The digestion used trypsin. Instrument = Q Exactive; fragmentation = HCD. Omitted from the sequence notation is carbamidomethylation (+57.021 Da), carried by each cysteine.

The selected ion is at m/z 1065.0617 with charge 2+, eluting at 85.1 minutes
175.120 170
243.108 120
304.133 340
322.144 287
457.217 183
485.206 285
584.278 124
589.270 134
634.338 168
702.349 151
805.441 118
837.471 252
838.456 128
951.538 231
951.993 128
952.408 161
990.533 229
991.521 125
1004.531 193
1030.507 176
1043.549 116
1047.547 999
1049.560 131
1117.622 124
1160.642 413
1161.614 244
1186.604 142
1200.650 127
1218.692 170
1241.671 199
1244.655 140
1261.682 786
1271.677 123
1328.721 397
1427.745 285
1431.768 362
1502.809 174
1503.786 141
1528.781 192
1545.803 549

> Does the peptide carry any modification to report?
Yes, it has carbamylation on K14.

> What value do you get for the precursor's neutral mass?
The neutral mass is 2128.109 Da, from (m/z − 1.00728) × 2.

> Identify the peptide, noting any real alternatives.
1) SSFYVNGLTLGGQK(+43.01)CSVIR (90%)

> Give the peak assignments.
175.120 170 y1
243.108 120 ?
304.133 340 b3-H2O
322.144 287 b3
457.217 183 ?
485.206 285 b4
584.278 124 b5
589.270 134 ?
634.338 168 y5
702.349 151 ?
805.441 118 y6
837.471 252 ?
838.456 128 ?
951.538 231 ?
951.993 128 ?
952.408 161 ?
990.533 229 y8
991.521 125 ?
1004.531 193 ?
1030.507 176 y9-NH3
1043.549 116 ?
1047.547 999 y9
1049.560 131 ?
1117.622 124 ?
1160.642 413 y10
1161.614 244 ?
1186.604 142 ?
1200.650 127 ?
1218.692 170 ?
1241.671 199 ?
1244.655 140 y11-NH3
1261.682 786 y11
1271.677 123 ?
1328.721 397 ?
1427.745 285 ?
1431.768 362 y13
1502.809 174 ?
1503.786 141 ?
1528.781 192 y14-NH3
1545.803 549 y14

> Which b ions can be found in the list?
b3, b4 and b5.

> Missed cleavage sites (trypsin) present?
No.

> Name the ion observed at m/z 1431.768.
Identity of m/z 1431.768: y13 - the last 13 residues (GLTLGGQKCSVIR), charge 1+.

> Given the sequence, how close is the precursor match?
Expected m/z 1065.0440; deviation +16.6 ppm.